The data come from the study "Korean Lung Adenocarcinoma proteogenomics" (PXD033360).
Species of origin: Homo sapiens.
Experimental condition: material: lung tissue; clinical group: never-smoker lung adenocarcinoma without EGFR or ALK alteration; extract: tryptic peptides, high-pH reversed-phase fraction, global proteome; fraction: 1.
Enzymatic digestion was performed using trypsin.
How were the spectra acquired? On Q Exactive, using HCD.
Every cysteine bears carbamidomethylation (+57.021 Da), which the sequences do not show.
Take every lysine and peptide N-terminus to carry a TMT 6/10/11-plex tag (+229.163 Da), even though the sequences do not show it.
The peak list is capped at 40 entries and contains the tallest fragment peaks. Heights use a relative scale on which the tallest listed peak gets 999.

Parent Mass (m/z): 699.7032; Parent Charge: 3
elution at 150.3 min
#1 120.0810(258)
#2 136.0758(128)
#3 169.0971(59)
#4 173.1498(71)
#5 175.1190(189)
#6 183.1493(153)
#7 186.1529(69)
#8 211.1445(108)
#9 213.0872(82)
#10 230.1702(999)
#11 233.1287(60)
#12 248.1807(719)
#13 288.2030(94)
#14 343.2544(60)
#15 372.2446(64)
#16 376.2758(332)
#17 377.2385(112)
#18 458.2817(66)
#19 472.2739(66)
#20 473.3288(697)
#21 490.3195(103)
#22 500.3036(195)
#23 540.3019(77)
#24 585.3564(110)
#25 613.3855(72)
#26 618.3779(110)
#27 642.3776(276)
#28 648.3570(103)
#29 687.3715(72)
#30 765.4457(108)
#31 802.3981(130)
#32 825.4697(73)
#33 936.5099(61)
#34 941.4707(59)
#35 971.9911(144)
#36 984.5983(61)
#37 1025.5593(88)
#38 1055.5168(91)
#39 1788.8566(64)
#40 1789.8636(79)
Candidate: FYFDRNPYFQNK
Confidence: confident, 99%
Molecular formula: C95[13C]8H143N21[15N]2O24
Calculated monoisotopic mass: 2096.0885 Da
Precursor error: -0.4 ppm
Explained intensity: 43%
Bond coverage: 9 of 11
Source protein: Testis-specific Y-encoded-like protein 5 (TSPYL5, Q86VY4)
Taxon: Homo sapiens
Neutral mass: 2096.088 Da
Interpreted peaks: cleaved tag (230.1702) | y1+ (376.2758) | Imm-F (120.0810) | b4+ (802.3981) | Imm-Y (136.0758) | b1+ (377.2385) | y3+ (618.3779) | y4+ (765.4457) | y2+ (490.3195) | y8++ (648.3570) | b6-NH3+ (1055.5168) | y6+ (1025.5593) | b2+ (540.3019) | b3+ (687.3715) | b5-NH3+ (941.4707)